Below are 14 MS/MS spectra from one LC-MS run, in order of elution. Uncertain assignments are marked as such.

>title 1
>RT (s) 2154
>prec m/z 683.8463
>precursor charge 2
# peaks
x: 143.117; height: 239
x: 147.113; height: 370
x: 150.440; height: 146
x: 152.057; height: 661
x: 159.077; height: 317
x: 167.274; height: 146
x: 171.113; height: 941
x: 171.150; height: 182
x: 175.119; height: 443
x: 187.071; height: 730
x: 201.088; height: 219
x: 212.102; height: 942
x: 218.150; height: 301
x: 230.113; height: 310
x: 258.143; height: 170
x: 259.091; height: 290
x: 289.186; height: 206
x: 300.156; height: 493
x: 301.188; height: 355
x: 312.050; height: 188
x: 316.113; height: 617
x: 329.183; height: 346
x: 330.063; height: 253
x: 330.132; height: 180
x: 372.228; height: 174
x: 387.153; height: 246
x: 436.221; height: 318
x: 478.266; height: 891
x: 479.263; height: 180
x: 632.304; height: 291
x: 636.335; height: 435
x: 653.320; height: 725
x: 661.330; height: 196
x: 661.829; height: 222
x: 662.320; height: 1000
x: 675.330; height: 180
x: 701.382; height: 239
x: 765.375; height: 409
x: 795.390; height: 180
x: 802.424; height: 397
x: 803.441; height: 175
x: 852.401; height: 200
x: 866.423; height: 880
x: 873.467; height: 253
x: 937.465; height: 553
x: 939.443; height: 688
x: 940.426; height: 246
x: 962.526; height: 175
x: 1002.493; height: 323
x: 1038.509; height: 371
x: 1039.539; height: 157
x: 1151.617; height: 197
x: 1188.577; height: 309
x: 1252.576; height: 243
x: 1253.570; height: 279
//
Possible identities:
#1 ASAVVSGDTTPYAK (99%)
Organism: Cupriavidus metallidurans; Precursor neutral mass: 1365.678 Da
Peak assignments:
147.113 y1+
159.077 b2+
212.102 b3-H2O+
218.150 y2+
230.113 b3+
258.143 internal SAV
300.156 internal TTP
301.188 a4+
329.183 b4+
478.266 y4+
675.330 precursor-NH3++
795.390 y7+
939.443 y9+
1038.509 y10+

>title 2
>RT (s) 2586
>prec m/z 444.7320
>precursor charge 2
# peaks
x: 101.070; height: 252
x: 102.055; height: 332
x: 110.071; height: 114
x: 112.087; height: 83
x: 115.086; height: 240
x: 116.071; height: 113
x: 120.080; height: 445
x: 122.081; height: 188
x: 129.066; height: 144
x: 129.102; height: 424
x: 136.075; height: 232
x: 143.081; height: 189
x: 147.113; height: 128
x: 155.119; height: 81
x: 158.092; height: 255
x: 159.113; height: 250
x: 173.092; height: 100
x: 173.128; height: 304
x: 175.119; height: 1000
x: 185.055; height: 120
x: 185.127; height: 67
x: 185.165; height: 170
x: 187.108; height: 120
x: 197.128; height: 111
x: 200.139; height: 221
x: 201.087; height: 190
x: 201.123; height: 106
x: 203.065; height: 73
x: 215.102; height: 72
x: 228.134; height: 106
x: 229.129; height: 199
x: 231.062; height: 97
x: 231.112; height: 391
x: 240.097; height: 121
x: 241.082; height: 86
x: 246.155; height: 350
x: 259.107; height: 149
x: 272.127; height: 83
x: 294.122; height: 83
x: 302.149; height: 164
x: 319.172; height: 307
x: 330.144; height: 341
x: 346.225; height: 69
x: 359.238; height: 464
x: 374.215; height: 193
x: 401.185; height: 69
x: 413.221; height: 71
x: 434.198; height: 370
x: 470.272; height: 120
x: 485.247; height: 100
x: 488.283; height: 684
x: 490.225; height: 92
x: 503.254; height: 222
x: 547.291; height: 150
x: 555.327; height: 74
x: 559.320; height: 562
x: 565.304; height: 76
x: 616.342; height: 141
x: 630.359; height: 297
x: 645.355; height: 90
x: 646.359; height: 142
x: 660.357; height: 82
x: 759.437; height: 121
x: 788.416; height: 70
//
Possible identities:
#1 (pyro)-EFAAEIAR (75%)
Precursor neutral mass: 887.449 Da
Peak assignments:
102.055 imm E
112.087 imm R-NH3
115.086 internal AA-CO
120.080 imm F
143.081 internal AA
158.092 y1-NH3+
173.092 internal AE-CO
175.119 y1+
185.127 internal IA
201.087 internal AE
229.129 y2-NH3+
231.112 a2+
246.155 y2+
259.107 b2+
302.149 a3+
330.144 b3+
359.238 y3+
401.185 b4+
470.272 y4-H2O+
488.283 y4+
559.320 y5+
630.359 y6+

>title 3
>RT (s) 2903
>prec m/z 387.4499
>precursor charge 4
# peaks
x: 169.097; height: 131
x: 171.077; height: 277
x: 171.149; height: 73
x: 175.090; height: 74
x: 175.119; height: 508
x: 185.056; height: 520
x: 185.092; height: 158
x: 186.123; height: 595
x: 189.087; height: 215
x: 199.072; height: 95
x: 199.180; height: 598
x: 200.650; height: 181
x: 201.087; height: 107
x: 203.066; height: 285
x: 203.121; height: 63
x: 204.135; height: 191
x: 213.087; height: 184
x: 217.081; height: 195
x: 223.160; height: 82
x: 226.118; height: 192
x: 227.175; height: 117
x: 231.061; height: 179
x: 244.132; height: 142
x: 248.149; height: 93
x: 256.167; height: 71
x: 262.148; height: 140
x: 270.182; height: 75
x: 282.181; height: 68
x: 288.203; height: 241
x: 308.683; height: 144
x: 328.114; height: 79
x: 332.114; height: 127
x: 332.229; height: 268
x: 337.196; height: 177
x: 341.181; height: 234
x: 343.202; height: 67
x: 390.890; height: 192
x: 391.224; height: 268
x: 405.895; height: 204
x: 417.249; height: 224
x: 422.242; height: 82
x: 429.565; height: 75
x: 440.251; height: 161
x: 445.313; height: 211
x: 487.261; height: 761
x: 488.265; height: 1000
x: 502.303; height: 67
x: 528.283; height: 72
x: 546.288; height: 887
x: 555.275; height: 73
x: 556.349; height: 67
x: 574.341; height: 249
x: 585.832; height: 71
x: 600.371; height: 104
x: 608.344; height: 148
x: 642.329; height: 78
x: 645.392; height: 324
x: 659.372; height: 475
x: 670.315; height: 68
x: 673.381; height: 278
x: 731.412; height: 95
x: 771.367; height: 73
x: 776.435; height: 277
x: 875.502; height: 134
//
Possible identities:
#1 TDDPDKVMAELKK(cam) (70%)
Precursor neutral mass: 1545.770 Da
Peak assignments:
186.123 y1-H2O+
189.087 a2+
199.072 b2-H2O+
204.135 y1+
217.081 b2+
223.160 y3++
332.114 b3+
332.229 y2+
405.895 y10+++
445.313 y3+
502.303 y8++
556.349 y4-H2O+
608.344 y10++
645.392 y5+
776.435 y6+
875.502 y7+

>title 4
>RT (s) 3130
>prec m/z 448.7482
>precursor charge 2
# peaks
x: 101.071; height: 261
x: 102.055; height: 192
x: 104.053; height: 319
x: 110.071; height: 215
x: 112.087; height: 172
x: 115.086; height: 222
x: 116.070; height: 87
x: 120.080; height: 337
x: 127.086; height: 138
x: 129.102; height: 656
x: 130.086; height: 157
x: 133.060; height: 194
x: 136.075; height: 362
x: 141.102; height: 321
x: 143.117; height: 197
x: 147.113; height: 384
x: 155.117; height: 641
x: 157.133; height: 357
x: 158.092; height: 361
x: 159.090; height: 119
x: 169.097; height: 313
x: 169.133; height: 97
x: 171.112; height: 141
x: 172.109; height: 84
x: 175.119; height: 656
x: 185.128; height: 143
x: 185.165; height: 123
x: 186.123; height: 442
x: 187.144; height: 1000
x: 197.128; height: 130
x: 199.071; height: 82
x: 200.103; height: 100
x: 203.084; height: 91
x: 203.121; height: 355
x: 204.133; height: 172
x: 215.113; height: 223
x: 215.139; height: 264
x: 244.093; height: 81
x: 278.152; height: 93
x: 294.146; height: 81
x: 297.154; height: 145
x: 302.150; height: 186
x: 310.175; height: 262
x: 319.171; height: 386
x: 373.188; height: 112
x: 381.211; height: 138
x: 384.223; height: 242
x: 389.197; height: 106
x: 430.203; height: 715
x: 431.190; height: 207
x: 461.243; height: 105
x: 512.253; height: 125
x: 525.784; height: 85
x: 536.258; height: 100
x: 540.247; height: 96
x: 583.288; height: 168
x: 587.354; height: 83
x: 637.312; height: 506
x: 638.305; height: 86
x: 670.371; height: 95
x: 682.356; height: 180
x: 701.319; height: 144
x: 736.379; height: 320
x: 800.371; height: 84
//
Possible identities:
#1 TLVAMAYK (99%)
Organism: Cupriavidus metallidurans; Precursor neutral mass: 895.482 Da
Peak assignments:
104.053 imm M
129.102 y1-H2O+
130.086 y1-NH3+
136.075 imm Y
147.113 y1+
187.144 a2+
197.128 b2-H2O+
215.139 b2+
302.150 internal VAM
310.175 y2+
373.188 internal VAMA
381.211 y3+
512.253 y4+
583.288 y5+
682.356 y6+

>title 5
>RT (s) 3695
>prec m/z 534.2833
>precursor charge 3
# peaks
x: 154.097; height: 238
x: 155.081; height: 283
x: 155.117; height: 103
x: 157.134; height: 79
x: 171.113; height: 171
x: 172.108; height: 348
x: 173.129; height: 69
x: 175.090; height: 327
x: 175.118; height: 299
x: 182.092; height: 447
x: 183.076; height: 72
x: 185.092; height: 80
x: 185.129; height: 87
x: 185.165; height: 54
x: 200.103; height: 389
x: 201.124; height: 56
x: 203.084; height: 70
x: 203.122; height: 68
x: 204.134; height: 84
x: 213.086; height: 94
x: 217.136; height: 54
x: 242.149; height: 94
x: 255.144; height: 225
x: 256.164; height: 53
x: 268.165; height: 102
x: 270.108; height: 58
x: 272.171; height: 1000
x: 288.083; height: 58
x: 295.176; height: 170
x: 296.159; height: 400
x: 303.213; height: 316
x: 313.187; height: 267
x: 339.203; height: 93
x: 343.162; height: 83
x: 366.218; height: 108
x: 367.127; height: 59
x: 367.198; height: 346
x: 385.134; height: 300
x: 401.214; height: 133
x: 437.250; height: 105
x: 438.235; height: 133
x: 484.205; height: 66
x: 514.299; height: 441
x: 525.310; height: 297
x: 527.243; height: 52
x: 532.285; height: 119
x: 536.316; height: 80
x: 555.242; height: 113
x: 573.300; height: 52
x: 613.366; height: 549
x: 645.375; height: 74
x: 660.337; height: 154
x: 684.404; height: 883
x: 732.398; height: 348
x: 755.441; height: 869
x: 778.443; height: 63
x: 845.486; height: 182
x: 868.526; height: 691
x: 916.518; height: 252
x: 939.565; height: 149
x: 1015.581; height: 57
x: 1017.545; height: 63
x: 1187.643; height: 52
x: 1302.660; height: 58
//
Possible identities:
#1 GLGDIGAAASKPVMEGK (80%)
Precursor neutral mass: 1599.828 Da
Peak assignments:
171.113 b2+
204.134 y2+
343.162 b4+
438.235 y8++
573.300 y12++
660.337 y6+
1017.545 y10+

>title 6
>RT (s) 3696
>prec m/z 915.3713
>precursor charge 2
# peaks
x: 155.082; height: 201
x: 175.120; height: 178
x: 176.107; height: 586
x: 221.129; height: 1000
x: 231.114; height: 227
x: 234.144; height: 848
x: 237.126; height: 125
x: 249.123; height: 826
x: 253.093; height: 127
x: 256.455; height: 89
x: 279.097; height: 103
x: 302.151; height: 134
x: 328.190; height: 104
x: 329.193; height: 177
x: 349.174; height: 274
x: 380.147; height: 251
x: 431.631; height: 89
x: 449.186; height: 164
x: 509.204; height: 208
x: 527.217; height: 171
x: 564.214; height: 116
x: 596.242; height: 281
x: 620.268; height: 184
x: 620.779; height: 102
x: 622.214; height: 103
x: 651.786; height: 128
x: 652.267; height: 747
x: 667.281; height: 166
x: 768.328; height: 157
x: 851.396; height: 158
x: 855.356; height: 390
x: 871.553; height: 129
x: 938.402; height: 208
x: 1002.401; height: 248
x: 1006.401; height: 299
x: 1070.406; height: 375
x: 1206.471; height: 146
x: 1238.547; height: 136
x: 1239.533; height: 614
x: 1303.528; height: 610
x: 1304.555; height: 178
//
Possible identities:
#1 FTYDPGFM(ox)STASC(cam)N(deam)SK (99%)
Organism: Cupriavidus metallidurans; Precursor neutral mass: 1828.728 Da
Peak assignments:
155.082 internal PG
221.129 a2+
231.114 b2-H2O+
234.144 y2+
249.123 b2+
279.097 internal YD
302.151 internal PGF
349.174 y3+
380.147 internal TYD
449.186 internal PGFM(ox)
509.204 y4+
527.217 b4+
596.242 y5+
620.268 y12-CH4SO++
652.267 y12++
667.281 y6+
768.328 y7+
855.356 y8+
1002.401 y9+
1206.471 y11+
1239.533 y12-CH4SO+
1303.528 y12+

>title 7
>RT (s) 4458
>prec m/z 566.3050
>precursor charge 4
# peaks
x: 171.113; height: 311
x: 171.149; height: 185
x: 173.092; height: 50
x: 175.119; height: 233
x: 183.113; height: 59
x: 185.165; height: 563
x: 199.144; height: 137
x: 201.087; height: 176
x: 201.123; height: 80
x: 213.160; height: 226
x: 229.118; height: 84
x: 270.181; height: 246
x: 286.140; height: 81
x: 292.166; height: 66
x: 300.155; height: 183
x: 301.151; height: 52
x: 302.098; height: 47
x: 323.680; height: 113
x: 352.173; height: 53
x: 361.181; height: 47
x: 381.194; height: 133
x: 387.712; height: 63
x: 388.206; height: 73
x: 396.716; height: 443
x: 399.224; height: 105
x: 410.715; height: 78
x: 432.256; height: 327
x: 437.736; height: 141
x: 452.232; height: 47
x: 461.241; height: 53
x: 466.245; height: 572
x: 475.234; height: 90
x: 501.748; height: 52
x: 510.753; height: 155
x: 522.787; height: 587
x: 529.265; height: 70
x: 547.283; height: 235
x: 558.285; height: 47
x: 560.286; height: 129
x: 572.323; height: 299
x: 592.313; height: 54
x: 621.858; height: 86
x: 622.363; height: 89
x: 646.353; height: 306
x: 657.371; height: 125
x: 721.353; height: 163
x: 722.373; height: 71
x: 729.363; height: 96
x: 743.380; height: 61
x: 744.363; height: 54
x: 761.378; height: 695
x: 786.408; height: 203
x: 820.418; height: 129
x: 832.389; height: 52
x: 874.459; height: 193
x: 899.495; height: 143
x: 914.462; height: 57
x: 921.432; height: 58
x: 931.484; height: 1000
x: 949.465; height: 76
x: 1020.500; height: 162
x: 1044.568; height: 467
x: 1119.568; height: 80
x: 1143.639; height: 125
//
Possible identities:
#1 TVVRENMVPALVRGTDLVDR, carrying a sodium ion in place of a proton (+21.982 Da) at an undetermined site (25%)
Precursor neutral mass: 2261.191 Da
Peak assignments:
175.119 y1+
183.113 b2-H2O+
201.123 b2+
300.155 y5-H2O++
352.173 b6-H2O++
361.181 b6++
388.206 y7++
466.245 y8++
560.286 b10++
572.323 y10++
721.353 b6+
914.462 y8-NH3+
931.484 y8+
1044.568 b19++
1119.568 b10+
1143.639 y10+

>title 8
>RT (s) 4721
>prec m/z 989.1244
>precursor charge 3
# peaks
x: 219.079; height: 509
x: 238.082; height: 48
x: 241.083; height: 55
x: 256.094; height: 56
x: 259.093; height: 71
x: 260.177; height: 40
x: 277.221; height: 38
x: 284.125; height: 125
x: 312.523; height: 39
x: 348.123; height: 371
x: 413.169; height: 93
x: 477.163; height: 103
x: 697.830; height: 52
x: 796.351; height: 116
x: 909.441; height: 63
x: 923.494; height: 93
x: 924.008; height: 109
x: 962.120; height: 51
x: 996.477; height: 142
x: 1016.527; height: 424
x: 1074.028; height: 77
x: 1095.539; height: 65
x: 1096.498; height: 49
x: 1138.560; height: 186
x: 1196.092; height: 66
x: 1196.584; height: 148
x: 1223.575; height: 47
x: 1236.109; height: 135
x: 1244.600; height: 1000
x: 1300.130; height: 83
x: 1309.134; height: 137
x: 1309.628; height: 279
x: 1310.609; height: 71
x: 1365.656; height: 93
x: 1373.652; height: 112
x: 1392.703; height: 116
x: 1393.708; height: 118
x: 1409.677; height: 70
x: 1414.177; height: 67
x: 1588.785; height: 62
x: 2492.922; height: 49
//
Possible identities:
#1 M(ox)AEEPDEDGETRPVPVTVSLSYNEAGR as its M+1 isotope (99%)
Organism: Cupriavidus metallidurans; Precursor neutral mass: 2964.351 Da (M+1 peak)
Peak assignments:
219.079 b2+
241.083 internal EE-H2O
259.093 internal EE
284.125 b3-CH4SO+
348.123 b3+
413.169 b4-CH4SO+
477.163 b4+
796.351 y7+
909.441 y8+
923.494 y17++
996.477 y9+
1016.527 y19++
1074.028 y20++
1095.539 y10+
1138.560 y21++
1196.092 y22++
1196.584 y11+
1236.109 y23-NH3++
1244.600 y23++
1300.130 y24-H2O++
1309.134 y24++
1309.628 y24++ isotope
1373.652 y25++
1392.703 y13+
1393.708 y13+ isotope

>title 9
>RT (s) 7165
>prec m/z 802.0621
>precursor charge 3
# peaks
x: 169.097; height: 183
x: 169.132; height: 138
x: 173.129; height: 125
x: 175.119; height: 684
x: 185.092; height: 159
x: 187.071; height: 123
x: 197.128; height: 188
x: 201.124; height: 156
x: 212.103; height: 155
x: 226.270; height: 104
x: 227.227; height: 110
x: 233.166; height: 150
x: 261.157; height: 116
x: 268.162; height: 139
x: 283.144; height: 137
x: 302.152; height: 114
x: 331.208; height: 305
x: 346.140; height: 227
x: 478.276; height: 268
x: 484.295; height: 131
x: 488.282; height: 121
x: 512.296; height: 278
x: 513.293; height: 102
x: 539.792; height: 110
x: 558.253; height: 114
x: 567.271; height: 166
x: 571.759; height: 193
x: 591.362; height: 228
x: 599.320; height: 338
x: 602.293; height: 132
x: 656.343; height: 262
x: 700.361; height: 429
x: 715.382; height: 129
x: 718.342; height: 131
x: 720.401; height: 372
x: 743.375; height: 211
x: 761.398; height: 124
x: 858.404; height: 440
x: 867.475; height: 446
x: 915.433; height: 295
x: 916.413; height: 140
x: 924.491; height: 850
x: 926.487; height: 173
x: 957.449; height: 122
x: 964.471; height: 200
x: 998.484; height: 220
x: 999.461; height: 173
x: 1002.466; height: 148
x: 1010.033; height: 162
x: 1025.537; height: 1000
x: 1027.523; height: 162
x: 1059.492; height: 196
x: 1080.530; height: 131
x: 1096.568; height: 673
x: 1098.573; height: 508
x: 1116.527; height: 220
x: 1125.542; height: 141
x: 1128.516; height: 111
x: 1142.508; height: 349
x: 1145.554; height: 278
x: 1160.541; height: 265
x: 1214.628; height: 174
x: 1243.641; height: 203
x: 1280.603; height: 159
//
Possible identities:
#1 RQNISGSN(deam)GSGTFATGFELFGVR as its M+1 isotope (90%)
Organism: Cupriavidus metallidurans; Precursor neutral mass: 2403.164 Da (M+1 peak)
Peak assignments:
173.129 internal IS-CO
175.119 y1+
201.124 internal IS
233.166 internal LF-CO
261.157 internal LF
331.208 y3+
478.276 y4+
484.295 a4+
512.296 b4+
539.792 y10-H2O++
571.759 b12-H2O++
591.362 y5+
599.320 b5+
656.343 b6+
715.382 a7+
720.401 y6+
743.375 b7+
858.404 b8+
867.475 y7+
915.433 b9+
924.491 y8+
1002.466 b10+
1025.537 y9+
1059.492 b11+
1096.568 y10+
1142.508 b12-H2O+
1160.541 b12+
1243.641 y11+

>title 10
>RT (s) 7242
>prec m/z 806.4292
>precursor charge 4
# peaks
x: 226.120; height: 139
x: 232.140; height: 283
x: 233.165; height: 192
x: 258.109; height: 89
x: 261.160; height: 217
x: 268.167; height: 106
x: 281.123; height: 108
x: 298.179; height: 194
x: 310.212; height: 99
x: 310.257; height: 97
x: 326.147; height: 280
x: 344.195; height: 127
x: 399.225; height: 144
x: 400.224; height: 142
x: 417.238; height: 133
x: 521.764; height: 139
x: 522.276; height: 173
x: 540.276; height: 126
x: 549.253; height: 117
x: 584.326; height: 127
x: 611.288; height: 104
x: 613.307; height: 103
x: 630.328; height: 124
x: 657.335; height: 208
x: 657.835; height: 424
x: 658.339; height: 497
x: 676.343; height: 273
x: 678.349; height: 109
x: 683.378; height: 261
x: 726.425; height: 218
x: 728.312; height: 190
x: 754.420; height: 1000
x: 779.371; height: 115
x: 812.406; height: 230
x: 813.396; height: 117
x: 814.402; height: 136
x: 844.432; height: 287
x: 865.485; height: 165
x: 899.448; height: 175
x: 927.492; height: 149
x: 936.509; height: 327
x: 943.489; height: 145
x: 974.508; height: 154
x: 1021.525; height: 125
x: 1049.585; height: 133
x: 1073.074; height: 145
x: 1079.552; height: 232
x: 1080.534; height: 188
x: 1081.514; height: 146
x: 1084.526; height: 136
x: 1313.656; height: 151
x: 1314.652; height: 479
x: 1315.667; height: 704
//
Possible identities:
#1 QRLDAVAPNNPVFILESN(deam)GHIAYVNSAALK (90%)
Organism: Cupriavidus metallidurans; Precursor neutral mass: 3221.688 Da
Peak assignments:
344.195 internal PVF
417.238 b8-H2O++
540.276 b10++
584.326 b5+
683.378 b6+
726.425 a7+
754.420 b7+
779.371 y15-NH3++
844.432 y16++
865.485 y8+
936.509 y9+
974.508 y18++
1049.585 y10+
1079.552 b10+

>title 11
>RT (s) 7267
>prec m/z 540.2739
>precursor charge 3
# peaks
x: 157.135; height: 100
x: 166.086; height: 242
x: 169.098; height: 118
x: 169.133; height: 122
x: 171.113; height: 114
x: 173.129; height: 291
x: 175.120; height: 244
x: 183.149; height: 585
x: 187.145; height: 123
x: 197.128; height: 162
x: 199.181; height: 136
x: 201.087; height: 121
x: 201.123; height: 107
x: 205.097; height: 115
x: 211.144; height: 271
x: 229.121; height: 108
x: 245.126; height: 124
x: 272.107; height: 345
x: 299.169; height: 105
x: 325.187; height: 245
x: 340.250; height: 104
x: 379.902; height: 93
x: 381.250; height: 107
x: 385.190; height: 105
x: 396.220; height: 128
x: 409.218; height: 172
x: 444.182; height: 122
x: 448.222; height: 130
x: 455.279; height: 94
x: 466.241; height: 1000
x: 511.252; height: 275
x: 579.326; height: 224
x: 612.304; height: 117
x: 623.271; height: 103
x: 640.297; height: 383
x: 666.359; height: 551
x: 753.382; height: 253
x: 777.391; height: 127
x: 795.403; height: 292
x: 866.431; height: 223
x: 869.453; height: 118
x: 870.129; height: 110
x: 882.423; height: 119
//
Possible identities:
#1 PLNADEIAESLGFSR (99%)
Organism: Cupriavidus metallidurans; Precursor neutral mass: 1617.800 Da
Peak assignments:
171.113 internal LG
173.129 internal SL-CO
175.120 y1+
183.149 a2+
201.087 internal AE
201.123 internal SL
205.097 internal GF
211.144 b2+
245.126 y2-NH3+
299.169 internal LNA
325.187 b3+
396.220 b4+
409.218 y3+
466.241 y4+
511.252 b5+
579.326 y5+
612.304 y11++
623.271 b6-NH3+
640.297 b6+
666.359 y6+
753.382 b7+
777.391 y7-H2O+
795.403 y7+
866.431 y8+

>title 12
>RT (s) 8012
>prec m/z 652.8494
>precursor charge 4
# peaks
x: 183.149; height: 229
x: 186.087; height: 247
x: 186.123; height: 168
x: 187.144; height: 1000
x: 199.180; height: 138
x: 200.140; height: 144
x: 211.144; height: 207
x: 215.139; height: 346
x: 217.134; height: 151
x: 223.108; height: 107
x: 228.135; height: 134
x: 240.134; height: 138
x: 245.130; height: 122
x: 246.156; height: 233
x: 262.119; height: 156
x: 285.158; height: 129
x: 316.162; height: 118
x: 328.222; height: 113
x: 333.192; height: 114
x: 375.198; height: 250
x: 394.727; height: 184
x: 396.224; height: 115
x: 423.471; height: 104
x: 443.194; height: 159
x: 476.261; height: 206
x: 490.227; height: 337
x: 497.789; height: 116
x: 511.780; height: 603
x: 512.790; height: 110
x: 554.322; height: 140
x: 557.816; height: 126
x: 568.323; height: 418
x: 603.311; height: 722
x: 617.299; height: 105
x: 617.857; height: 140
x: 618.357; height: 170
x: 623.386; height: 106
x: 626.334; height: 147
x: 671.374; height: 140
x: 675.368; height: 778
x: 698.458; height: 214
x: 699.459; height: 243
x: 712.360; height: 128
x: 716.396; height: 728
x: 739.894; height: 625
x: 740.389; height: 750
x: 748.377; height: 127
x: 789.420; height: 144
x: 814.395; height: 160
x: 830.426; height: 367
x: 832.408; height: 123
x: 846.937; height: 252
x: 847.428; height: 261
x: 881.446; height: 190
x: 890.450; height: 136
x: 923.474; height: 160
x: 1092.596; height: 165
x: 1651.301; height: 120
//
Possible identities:
#1 VQRPLH(cam)YAIVDEVDSILIDEAR (60%)
#2 (cam)-VQRPLHYAIVDEVDSILIDEAR (5%)
Localization is not certain.
Precursor neutral mass: 2607.368 Da
Peak assignments for the leading candidate:
183.149 internal PL-CO
200.140 a2+
211.144 internal PL
228.135 b2+
246.156 y2+
375.198 y3+
394.727 b6++
476.261 b7++
490.227 y4+
511.780 b8++
568.323 b9++
603.311 y5+
617.857 b10++
618.357 b10++ isotope
675.368 b11++
716.396 y6+
739.894 b12++
740.389 b12++ isotope
789.420 b13++
846.937 b14++
881.446 b15-H2O++
890.450 b15++

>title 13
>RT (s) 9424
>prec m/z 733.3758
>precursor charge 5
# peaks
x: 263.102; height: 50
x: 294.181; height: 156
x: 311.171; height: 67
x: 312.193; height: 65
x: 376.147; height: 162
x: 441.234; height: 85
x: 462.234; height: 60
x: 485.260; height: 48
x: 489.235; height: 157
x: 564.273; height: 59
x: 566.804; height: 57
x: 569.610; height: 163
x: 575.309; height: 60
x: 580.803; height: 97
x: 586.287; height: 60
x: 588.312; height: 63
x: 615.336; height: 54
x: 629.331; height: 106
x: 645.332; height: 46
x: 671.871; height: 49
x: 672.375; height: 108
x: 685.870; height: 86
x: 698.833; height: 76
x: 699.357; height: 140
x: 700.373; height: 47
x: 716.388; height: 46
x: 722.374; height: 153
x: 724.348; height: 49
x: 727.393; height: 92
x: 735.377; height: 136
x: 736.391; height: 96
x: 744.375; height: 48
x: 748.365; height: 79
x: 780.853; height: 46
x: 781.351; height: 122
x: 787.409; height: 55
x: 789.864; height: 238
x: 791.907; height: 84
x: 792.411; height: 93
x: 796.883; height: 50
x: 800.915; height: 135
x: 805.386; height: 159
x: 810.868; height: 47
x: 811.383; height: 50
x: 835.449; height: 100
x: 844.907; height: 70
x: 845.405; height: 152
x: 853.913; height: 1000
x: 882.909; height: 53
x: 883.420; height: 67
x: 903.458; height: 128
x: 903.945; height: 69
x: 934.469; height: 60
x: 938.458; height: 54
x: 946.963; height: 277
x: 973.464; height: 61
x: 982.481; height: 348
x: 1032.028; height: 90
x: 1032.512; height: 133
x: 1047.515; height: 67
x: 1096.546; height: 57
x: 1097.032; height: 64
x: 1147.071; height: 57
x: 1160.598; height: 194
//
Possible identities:
#1 LPYDPIKDFAPITEVASVPNVLEVNPAFAQQNK plus a potassium ion in place of a proton (+37.956 Da), site not determined (90%)
Organism: Cupriavidus metallidurans; Precursor neutral mass: 3661.843 Da
Peak assignments:
263.102 internal DF
294.181 internal PIT-H2O
311.171 internal VPN
312.193 internal PIT
376.147 internal PYD
441.234 internal PITE
462.234 internal KDFA
489.235 b4+
580.803 b10++
586.287 b5+
588.312 y5+
629.331 b11++
672.375 internal PIKDFA
685.870 b12++
698.833 y12++
727.393 b13-H2O++
735.377 y6+
736.391 b13++
748.365 y13++
791.907 b14-H2O++
792.411 b14-NH3++
796.883 y14-NH3++
800.915 b14++
805.386 y14++
844.907 y15-H2O++
845.405 y15-NH3++
853.913 y15++
903.458 y8+
938.458 y17-NH3++
946.963 y17++
973.464 y18-H2O++
982.481 y18++
1032.028 y19++
1096.546 y20++
1147.071 y21++
1160.598 b10+

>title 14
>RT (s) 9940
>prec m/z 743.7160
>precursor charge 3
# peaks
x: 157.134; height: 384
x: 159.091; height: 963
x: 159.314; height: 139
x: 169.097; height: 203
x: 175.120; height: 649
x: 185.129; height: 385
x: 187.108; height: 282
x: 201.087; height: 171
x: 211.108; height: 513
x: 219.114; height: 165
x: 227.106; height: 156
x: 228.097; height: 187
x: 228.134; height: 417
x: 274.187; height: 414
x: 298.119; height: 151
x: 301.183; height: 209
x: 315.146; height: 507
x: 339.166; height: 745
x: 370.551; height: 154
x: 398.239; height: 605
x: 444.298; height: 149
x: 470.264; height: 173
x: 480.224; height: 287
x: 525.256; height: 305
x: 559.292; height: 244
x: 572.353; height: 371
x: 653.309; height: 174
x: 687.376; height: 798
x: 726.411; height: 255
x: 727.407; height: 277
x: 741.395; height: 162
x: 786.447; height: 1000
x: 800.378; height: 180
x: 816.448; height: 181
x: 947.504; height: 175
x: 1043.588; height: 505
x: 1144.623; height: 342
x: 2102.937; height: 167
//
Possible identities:
#1 LNQ(-nh3)WQFADVTGSLVDQLGVR (35%)
#2 LN(-nh3)QWQFADVTGSLVDQLGVR (35%)
Localization is not certain.
Precursor neutral mass: 2228.126 Da
Peak assignments for the leading candidate:
159.091 imm W
175.120 y1+
211.108 b2-NH3+
219.114 internal FA
228.134 b2+
274.187 y2+
298.119 internal Q(-nh3)W
315.146 internal WQ
339.166 b3+
398.239 internal QLGV
444.298 y4+
525.256 b4+
572.353 y5+
653.309 b5+
687.376 y6+
786.447 y7+
800.378 b6+
1043.588 y10+
1144.623 y11+

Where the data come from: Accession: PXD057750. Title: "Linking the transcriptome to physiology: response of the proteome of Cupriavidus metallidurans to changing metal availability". This one is from Cupriavidus metallidurans CH34. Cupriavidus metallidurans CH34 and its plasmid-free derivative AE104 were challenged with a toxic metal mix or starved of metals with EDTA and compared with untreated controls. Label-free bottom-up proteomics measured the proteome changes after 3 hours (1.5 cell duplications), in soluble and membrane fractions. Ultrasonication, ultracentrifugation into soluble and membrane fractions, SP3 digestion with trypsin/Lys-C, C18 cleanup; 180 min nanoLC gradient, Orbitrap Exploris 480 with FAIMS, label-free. Experimental condition: medium: Tris-buffered mineral salt medium with sodium gluconate. Protease: trypsin. Fragment spectra were generated by HCD and measured on Orbitrap Exploris 480.